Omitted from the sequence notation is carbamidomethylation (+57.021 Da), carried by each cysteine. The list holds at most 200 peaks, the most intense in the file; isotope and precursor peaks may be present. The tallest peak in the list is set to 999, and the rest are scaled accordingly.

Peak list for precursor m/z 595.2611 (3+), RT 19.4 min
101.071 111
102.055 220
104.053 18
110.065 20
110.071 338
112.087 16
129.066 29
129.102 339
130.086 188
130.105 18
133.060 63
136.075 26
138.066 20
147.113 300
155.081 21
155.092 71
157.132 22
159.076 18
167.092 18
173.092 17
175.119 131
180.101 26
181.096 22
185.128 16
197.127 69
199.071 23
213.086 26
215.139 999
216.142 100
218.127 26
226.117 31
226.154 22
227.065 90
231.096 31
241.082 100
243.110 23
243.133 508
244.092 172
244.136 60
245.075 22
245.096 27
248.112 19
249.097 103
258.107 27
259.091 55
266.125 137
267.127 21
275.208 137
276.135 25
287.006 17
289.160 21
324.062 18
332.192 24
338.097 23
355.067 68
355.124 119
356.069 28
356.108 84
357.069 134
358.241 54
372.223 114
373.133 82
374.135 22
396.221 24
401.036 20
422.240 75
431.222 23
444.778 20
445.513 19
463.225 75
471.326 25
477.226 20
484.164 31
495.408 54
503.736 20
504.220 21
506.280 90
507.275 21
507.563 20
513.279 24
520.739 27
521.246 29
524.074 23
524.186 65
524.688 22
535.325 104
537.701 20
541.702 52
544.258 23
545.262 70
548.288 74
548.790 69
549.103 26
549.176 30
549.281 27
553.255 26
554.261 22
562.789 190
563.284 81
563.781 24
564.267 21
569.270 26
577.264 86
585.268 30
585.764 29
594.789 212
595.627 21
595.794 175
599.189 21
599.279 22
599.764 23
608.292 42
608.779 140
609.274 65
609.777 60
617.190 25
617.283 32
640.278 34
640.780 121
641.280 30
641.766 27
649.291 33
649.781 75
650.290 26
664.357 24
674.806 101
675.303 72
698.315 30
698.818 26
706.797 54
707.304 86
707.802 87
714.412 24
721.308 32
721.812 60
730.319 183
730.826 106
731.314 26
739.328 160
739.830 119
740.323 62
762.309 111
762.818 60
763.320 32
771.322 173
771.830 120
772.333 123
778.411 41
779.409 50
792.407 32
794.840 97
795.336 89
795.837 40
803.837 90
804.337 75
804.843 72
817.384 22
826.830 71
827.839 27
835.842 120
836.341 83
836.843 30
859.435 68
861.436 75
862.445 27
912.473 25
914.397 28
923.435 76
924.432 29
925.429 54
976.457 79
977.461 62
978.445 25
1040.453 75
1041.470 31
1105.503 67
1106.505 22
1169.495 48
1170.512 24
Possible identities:
  LEEDQEDM[Oxidation]NELM[Oxidation]KK [confident]
Chemical formula: C71H118N18O31S2
Calculated mass: 1782.7652 Da
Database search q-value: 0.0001
Protein's organism: Mus musculus
Measured neutral mass: 1782.761 Da
Stretches of unproven order: none
Peak labels: 147.113: y1, 275.208: y2, 422.240: y3, 535.325: y4, 664.357: y5, 778.411: y6, 925.429: y7, 463.225: y7++, 1040.453: y8, 520.739: y8++, 1169.495: y9, 585.268: y9++, 649.291: y10++, 706.797: y11++, 771.322: y12++, 835.842: y13++, 243.133: b2, 129.102: y1-H2O, 130.086: y1-NH3, 358.241: y3-CH4SO, 471.326: y4-CH4SO, 714.412: y6-CH4SO, 640.278: y10-H2O++, 640.780: y10-NH3++, 674.806: y11-CH4SO++, 739.328: y12-CH4SO++, 762.309: y12-H2O++, 826.830: y13-H2O++, 215.139: a2, 355.124: int(EDQ-H2O), 373.133: int(EDQ), 101.071: imm(Q), 102.055: imm(E), 104.053: imm(M), 130.105: y1-H2O isotope, 216.142: a2 isotope, 244.136: b2 isotope, 374.135: int(EDQ) isotope, 521.246: y8++ isotope, 641.280: y10-NH3++ isotope, 675.303: y11-CH4SO++ isotope, 707.304: y11++ isotope, 707.802: y11++ 2nd isotope, 739.830: y12-CH4SO++ isotope, 771.830: y12++ isotope, 772.333: y12++ 2nd isotope, 836.341: y13++ isotope, 836.843: y13++ 2nd isotope

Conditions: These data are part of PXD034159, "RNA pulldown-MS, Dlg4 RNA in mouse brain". The sample was prepared from Mus musculus. Experimental condition: material: brain lysate; extract: RNA pulldown eluate (biotin elution). Protease: trypsin. Measurements were performed with Q Exactive HF as the instrument.